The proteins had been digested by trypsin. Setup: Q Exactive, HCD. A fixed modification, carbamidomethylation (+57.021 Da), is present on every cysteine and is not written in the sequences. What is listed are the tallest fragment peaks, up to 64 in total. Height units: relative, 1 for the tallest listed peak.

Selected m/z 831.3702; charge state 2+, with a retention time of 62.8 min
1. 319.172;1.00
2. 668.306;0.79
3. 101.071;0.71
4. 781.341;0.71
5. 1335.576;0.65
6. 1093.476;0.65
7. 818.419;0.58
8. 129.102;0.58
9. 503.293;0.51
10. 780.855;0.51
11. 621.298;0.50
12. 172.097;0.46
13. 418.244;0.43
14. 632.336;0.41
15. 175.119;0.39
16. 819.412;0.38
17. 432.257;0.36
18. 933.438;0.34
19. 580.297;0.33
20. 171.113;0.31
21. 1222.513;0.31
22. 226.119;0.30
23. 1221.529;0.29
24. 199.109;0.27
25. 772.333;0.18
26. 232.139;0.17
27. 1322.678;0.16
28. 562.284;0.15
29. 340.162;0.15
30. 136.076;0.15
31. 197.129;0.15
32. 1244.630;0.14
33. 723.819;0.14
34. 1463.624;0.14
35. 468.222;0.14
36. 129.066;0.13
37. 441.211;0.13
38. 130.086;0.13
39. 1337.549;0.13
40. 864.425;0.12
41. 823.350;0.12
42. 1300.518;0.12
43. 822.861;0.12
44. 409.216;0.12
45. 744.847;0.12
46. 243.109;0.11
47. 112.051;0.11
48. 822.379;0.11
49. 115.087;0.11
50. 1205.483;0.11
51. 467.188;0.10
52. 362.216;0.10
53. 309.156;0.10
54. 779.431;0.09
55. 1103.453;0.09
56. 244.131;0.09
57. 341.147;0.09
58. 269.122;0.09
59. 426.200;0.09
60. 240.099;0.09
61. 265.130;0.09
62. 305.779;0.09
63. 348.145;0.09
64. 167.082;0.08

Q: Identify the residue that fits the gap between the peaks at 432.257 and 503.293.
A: The spacing of 71.036 matches alanine (A), whose residue mass is 71.037.

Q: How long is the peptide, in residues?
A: 14 amino acid residues.

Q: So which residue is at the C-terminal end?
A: R = arginine.

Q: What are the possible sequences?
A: TPQNQCDWEAISGR [secure]

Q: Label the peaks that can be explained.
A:
- 101.071: Q immonium
- 171.113: a2
- 175.119: y1
- 199.109: b2
- 226.119: int PQ
- 232.139: y2
- 243.109: int QN
- 309.156: b3-H2O
- 319.172: y3
- 340.162: int PQN
- 432.257: y4
- 441.211: b4
- 468.222: int PQNQ
- 503.293: y5
- 632.336: y6
- 723.819: y12-NH3 2+
- 772.333: y13-NH3 2+
- 780.855: y13 2+
- 818.419: y7
- 822.379: p-H2O 2+
- 822.861: p-NH3 2+
- 933.438: y8
- 1093.476: y9
- 1221.529: y10
- 1335.576: y11
- 1463.624: y12